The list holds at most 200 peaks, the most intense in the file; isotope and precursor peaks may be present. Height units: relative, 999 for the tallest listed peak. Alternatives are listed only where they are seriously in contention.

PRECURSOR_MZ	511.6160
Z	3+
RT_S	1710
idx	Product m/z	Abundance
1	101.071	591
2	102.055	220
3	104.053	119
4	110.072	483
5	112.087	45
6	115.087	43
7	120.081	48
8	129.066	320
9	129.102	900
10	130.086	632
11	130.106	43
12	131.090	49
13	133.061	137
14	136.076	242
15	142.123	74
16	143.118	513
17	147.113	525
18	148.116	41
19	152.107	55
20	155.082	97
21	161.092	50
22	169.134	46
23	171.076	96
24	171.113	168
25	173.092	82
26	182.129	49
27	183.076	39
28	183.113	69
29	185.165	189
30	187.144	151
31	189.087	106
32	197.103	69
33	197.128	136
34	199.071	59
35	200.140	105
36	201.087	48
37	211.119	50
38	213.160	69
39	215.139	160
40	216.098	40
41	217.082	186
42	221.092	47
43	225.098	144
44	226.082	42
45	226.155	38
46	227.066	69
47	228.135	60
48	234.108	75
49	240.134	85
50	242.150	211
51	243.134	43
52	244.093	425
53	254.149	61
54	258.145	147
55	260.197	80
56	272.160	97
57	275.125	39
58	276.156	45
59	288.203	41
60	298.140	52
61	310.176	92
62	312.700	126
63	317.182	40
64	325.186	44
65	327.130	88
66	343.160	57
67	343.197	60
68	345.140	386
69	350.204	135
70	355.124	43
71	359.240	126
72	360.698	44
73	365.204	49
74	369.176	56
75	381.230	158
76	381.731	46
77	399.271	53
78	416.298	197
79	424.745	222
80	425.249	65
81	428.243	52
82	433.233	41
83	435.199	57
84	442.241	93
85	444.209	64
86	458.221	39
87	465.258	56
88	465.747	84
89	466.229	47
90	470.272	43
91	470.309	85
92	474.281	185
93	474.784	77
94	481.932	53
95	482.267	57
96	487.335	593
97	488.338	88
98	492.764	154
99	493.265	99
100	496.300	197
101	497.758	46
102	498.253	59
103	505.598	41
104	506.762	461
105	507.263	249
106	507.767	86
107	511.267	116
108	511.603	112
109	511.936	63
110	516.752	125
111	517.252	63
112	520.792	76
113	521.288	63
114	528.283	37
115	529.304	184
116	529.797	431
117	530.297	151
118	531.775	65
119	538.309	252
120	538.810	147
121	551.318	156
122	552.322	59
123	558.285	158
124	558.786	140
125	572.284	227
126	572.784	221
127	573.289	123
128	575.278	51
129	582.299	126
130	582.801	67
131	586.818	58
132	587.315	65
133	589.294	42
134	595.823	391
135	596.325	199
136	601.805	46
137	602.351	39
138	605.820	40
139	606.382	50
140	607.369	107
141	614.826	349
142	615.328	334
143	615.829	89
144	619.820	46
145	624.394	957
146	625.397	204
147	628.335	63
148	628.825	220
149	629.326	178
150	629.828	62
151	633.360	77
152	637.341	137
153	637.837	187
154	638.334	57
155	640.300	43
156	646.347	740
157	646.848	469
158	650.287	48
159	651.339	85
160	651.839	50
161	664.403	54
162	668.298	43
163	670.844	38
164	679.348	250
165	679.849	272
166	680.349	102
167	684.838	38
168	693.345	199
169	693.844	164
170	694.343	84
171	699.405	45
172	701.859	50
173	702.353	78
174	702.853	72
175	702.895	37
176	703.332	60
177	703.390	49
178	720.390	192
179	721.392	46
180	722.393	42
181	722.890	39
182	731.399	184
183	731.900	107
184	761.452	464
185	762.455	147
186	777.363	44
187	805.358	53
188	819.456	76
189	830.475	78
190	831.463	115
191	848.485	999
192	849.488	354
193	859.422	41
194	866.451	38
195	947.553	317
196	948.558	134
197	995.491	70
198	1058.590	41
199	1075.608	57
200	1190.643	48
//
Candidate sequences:
1. AGLTDQVSHHARLK: 99%
Molecular formula: C65H109N23O20
Precursor mass error: +2.8 ppm
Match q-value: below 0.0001
Species: Mus musculus
Order not shown by the fragments: none
What each peak is:
ion	m/z
a(2)	101.071
imm H	110.072
imm R-NH3	112.087
b(2)	129.066
y(1)-H2O	129.102
y(1)-NH3	130.086
y(1)-H2O isotope	130.106
y(1)-NH3 isotope	131.090
int(GL-CO)	143.118
y(1)	147.113
y(1) isotope	148.116
int(GL)	171.113
int(LT-CO)	187.144
int(TD-CO)	189.087
int(SH-CO)	197.103
int(LT-H2O)	197.128
int(TD-H2O)	199.071
y(3)-NH3^2+	200.140
int(LT)	215.139
int(DQ-CO)	216.098
int(TD)	217.082
int(SH)	225.098
int(QV)	228.135
b(3)	242.150
int(DQ)	244.093
int(GLT-H2O)	254.149
y(2)	260.197
int(GLT)	272.160
int(HH)	275.125
y(5)^2+	312.700
b(4)-H2O	325.186
int(TDQ-H2O)	327.130
int(DQV)	343.160
b(4)	343.197
int(TDQ)	345.140
int(HAR)	365.204
y(6)^2+	381.230
y(6)^2+ isotope	381.731
y(3)-NH3	399.271
y(3)	416.298
y(7)^2+	424.745
y(7)^2+ isotope	425.249
int(TDQV)	444.209
b(5)	458.221
y(4)-NH3	470.309
y(8)^2+	474.281
y(8)^2+ isotope	474.784
y(4)	487.335
y(4) isotope	488.338
y(9)-H2O^2+	529.304
y(9)-NH3^2+	529.797
y(9)-NH3^2+ isotope	530.297
y(9)^2+	538.309
y(9)^2+ isotope	538.810
y(10)-H2O^2+	586.818
y(10)-NH3^2+	587.315
y(10)^2+	595.823
y(10)^2+ isotope	596.325
y(5)-NH3	607.369
y(5)	624.394
y(5) isotope	625.397
y(11)-H2O^2+	637.341
y(11)-NH3^2+	637.837
y(11)-NH3^2+ isotope	638.334
y(11)^2+	646.347
y(11)^2+ isotope	646.848
y(12)^2+	702.895
y(13)^2+	731.399
y(13)^2+ isotope	731.900
y(6)	761.452
y(6) isotope	762.455
y(7)-H2O	830.475
y(7)-NH3	831.463
y(7)	848.485
y(7) isotope	849.488
y(8)	947.553
y(8) isotope	948.558
y(9)-NH3	1058.590
y(9)	1075.608
y(10)	1190.643

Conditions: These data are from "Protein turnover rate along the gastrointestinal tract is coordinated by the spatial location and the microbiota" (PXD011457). The sample material stems from Mus musculus. Digestion of the proteins employed trypsin. Fragmentation by HCD.